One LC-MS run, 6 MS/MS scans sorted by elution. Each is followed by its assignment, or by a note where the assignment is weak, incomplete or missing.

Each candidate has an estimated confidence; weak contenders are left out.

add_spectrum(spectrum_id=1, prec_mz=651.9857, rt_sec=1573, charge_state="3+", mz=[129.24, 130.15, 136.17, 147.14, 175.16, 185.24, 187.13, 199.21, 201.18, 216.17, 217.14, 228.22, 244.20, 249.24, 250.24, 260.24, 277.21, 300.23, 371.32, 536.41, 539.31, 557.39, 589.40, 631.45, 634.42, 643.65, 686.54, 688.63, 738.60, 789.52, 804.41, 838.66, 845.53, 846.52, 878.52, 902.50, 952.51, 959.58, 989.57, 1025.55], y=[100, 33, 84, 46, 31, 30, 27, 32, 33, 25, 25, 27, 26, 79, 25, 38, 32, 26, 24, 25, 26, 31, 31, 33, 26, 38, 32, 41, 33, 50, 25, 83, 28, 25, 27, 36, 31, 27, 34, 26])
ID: no reliable match

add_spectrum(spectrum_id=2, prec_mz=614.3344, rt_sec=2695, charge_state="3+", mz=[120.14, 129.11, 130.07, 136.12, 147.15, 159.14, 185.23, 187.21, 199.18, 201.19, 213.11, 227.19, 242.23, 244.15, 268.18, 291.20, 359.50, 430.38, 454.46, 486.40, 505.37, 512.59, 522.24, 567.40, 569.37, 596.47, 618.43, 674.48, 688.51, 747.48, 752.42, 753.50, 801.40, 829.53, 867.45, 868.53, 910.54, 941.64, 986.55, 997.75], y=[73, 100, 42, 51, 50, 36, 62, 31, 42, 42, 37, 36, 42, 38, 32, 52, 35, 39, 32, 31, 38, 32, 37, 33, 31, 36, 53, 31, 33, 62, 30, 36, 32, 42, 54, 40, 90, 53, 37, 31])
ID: VIKDAFLSVDGQTGVYK isolated at M+1
Match probability: 90%
Theoretical neutral mass: 1838.9778 Da
Explained intensity: 30%
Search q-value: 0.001
Order not shown by the fragments: V1-I2, K3-F6, L7-V9, G11-Q12, T13-Y16
Peak labels: 147.15 = y1, 567.40 = y5, 752.42 = y7, 867.45 = y8, 213.11 = b2, 674.48 = b6, 129.11 = y1-H2O, 185.23 = a2, 120.14 = Imm-F, 136.12 = Imm-Y

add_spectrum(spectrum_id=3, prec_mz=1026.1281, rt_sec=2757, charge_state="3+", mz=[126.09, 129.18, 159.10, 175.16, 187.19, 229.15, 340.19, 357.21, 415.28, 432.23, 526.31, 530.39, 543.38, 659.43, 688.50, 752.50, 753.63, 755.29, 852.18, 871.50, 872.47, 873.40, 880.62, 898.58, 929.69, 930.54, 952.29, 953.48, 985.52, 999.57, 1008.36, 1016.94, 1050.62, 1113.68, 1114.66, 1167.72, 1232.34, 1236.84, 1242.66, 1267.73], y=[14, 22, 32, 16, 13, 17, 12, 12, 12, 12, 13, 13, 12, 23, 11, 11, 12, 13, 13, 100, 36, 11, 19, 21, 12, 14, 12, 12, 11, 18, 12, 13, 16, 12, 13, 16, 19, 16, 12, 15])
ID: SVNNQAESFLQVDDDD(+57.02)ENKPDENQIR
Match probability: 20%
Other candidates: SVNNQAESFLQVDDD(+57.02)DENKPDENQIR (15%); SVNNQAESFLQVD(+57.02)DDDENKPDENQIR (15%); SVNNQAESFLQVDD(+57.02)DDENKPDENQIR (15%); another sequence or form (35%)
The peaks do not settle the modification site.
Peak labels (top candidate): 175.16 = y1, 530.39 = y4, 659.43 = y5, 871.50 = y7, 999.57 = y8, 1113.68 = y9, 1242.66 = y10, 880.62 = y14^2+, 1050.62 = y17^2+, 1167.72 = y19^2+, 1232.34 = y20^2+, 1267.73 = y21^2+, 187.19 = b2, 415.28 = b4, 543.38 = b5, 526.31 = b5-NH3, 159.10 = a2, 872.47 = y7 13C

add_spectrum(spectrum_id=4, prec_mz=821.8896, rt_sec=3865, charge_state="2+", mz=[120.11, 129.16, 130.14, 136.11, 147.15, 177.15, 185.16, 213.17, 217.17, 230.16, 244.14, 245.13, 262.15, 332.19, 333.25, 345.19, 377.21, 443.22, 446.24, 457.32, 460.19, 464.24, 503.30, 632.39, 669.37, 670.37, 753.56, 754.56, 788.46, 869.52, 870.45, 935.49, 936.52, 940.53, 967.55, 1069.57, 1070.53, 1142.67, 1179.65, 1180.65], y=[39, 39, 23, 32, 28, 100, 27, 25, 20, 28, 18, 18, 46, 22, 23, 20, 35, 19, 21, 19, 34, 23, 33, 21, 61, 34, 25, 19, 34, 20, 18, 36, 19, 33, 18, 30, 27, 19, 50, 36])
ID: (+57.02)-FGDSPFFGVEGIADK
Match probability: 75%
Other candidates: another sequence or form (25%)
Peak labels: 147.15 = y1, 333.25 = y3, 503.30 = y5, 632.39 = y6, 788.46 = y8, 935.49 = y9, 1179.65 = y11, 377.21 = b3, 464.24 = b4, 129.16 = y1-H2O, 177.15 = a1, 244.14 = b2-H2O or y2-H2O, 262.15 = y2 or b2, 446.24 = b4-H2O or y4, 120.11 = Imm-F, 936.52 = y9 13C, 1180.65 = y11 13C

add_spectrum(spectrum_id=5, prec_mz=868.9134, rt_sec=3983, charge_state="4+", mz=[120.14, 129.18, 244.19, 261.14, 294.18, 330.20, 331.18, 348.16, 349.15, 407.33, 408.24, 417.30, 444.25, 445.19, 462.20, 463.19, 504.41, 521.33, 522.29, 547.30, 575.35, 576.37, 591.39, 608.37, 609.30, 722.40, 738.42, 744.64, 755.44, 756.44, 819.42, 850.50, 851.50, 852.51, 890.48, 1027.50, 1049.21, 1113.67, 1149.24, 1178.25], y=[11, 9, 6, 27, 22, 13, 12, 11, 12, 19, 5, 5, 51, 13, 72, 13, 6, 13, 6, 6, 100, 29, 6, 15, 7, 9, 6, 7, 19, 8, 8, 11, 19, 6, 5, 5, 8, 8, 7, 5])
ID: MESDMEDTLLENNRVKDLSGDFNIIEGLFK
Match probability: 10%
Other candidates: (+57.02)-ARNELEQELDDLNDRLDEAGGATAAQMDLNK (10%); ARNE(+57.02)LEQELDDLNDRLDEAGGATAAQMDLNK (5%); ARNELE(+57.02)QELDDLNDRLDEAGGATAAQMDLNK (5%); another sequence or form (70%)
Peak labels (top candidate): 294.18 = y2, 407.33 = y3, 819.42 = y7, 261.14 = b2, 348.16 = b3, 129.18 = y1-H2O, 575.35 = y5-H2O, 330.20 = b3-H2O, 120.14 = Imm-F, 408.24 = y3 13C

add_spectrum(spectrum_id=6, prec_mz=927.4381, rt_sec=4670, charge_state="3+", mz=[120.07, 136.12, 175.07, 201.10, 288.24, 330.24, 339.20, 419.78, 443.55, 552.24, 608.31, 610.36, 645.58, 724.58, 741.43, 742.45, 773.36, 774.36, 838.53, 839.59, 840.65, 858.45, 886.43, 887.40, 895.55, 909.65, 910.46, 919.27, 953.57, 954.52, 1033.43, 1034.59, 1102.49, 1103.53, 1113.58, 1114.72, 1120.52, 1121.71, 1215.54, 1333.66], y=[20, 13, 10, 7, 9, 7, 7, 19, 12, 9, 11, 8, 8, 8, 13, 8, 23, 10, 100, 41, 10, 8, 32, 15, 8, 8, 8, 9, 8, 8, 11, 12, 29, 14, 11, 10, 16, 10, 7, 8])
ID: H(+57.02)GNEDYIFSILTGYC(+57.02)DPPAGVELR
Match probability: 35%
Other candidates: (+57.02)-HGNEDYIFSILTGYC(+57.02)DPPAGVELR (25%); HGNE(+57.02)DYIFSILTGYC(+57.02)DPPAGVELR (5%); another sequence or form (35%)
The peaks do not settle the modification site.
Peak labels (top candidate): 175.07 = y1, 288.24 = y2, 741.43 = y7, 838.53 = y8, 419.78 = y8^2+, 953.57 = y9, 1113.58 = y10, 1333.66 = y12, 610.36 = b5, 773.36 = b6, 886.43 = b7, 1033.43 = b8, 1120.52 = b9, 724.58 = b12^2+, 1102.49 = b9-H2O, 1215.54 = b10-H2O, 858.45 = a7, 120.07 = Imm-F, 136.12 = Imm-Y, 839.59 = y8 13C, 887.40 = b7 13C, 1103.53 = b9-H2O 13C, 1114.72 = y10 13C, 1121.71 = b9 13C

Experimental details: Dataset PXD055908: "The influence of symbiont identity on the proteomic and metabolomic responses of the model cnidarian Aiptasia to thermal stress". Source species: Exaiptasia diaphana. Recorded for this sample: material: host tissue fraction (symbionts removed). For digestion, trypsin was used. Fragmentation was carried out by HCD, with Orbitrap Fusion Lumos as the instrument. Fragment m/z values are accurate only to about 0.5.